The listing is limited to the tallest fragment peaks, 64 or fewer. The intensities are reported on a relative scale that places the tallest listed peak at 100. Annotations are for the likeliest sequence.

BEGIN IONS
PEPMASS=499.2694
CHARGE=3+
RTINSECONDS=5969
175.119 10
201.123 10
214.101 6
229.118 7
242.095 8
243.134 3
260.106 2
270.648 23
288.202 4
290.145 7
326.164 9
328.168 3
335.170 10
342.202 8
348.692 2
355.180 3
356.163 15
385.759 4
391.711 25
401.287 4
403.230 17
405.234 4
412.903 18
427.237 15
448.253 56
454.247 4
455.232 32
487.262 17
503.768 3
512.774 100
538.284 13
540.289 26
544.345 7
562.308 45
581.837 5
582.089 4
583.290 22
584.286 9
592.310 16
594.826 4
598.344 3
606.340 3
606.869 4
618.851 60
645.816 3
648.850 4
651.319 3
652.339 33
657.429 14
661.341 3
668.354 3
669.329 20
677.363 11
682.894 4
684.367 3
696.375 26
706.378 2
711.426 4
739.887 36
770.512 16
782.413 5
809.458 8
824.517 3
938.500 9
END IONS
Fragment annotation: y1 (175.119), VE-CO internal (201.123), VE internal (229.118), b2-H2O (242.095), EL internal (243.134), b2 (260.106), y4^2+ (270.648), y2 (290.145), y5-H2O^2+ (326.164), y5^2+ (335.170), LVE internal (342.202), b3-H2O (355.180), b3-NH3 (356.163), y6^2+ (391.711), y3 (403.230), y10^3+ (412.903), y7^2+ (448.253), b4-H2O (454.247), b4-NH3 (455.232), y8-H2O^2+ (503.768), y8^2+ (512.774), b9-H2O^2+ (538.284), y4 (540.289), y9^2+ (562.308), b5-H2O (583.290), b10-H2O^2+ (594.826), y10^2+ (618.851), y5-H2O (651.319), b11-H2O^2+ (652.339), b11^2+ (661.341), y5 (669.329), y11^2+ (684.367), b6-H2O (696.375), y6 (782.413), b7-H2O (809.458), b8-H2O (938.500)
Candidates, best first:
#1 QMLVELLEHLDR | 99%
Chemical formula: C65H110N18O20S | Calculated monoisotopic mass: 1494.7864 Da | Precursor error: -0.1 ppm | Explained intensity: 76% | Bond coverage: 11 of 11

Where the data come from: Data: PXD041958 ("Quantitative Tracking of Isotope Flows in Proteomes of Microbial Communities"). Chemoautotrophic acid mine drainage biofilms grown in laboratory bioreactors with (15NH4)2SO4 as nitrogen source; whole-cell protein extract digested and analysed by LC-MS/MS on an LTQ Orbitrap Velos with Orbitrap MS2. Sample details: organism: acid mine drainage microbial community; material: biofilm; time: time point 0; setting: laboratory bioreactor, 40 °C, aerobic. The peptides result from digestion with trypsin. Fragmentation by CID; spectra measured on LTQ Orbitrap Velos.